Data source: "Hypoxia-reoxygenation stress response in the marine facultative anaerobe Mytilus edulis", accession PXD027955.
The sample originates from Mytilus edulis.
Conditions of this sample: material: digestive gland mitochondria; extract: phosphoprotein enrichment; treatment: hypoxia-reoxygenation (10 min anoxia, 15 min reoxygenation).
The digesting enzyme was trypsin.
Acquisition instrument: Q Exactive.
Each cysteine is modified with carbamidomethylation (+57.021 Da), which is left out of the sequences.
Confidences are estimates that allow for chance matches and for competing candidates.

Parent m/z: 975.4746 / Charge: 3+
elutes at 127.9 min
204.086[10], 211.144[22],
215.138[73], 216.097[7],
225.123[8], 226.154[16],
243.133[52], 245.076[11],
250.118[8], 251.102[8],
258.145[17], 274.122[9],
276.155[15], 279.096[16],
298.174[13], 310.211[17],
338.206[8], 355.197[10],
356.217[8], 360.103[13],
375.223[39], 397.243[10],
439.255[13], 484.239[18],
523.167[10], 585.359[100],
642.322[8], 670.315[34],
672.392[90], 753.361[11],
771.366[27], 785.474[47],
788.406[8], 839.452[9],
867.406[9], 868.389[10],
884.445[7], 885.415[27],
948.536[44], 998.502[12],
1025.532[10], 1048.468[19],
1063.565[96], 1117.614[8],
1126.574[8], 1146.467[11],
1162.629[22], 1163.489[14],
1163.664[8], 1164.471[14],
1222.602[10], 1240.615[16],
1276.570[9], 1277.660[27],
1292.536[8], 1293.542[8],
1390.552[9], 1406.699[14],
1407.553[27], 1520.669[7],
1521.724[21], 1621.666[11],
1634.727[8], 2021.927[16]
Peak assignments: 276.155 [y2]; 375.223 [y3]; 585.359 [y5]; 672.392 [y6]; 785.474 [y7]; 948.536 [y8]; 1063.565 [y9]; 1162.629 [y10]; 1277.660 [y11]; 1406.699 [y12]; 1521.724 [y13]; 243.133 [b2]; 356.217 [b3]; 839.452 [b7]; 1025.532 [b8]; 1126.574 [b9]; 1240.615 [b10]; 258.145 [y2-18]; 225.123 [b2-18]; 338.206 [b3-18]; 1222.602 [b10-18]; 215.138 [a2]; 211.144 [internal LP]; 216.097 [internal TN]; 226.154 [internal PK]; 245.076 [internal DE]; 251.102 [internal YD-28]; 279.096 [internal YD]; 298.174 [internal LSP]; 310.211 [internal PIV]; 355.197 [internal PKE]; 360.103 [internal DED]; 397.243 [internal SPIV]; 439.255 [internal PIVE]; 484.239 [internal PKEE]; 523.167 [internal YDED]; 670.315 [internal PKEEW]; 771.366 [internal PKEEWT]
Proposed sequence: EILPKEEWTNYDEDVDYLSPIVEK
Assignment confidence: very strong, 99%
Mods: none
Calculated mass: 2923.4015 Da
Precursor mass error: +0.2 ppm
Cleavages seen: 17 of 23
Protein: Cytochrome b-c1 complex subunit 7 (C3S6, B6CMP8)
Residues: 68-91
Residues whose order the peaks leave open: E1-I2, P4-E7, P20-I21, E23-K24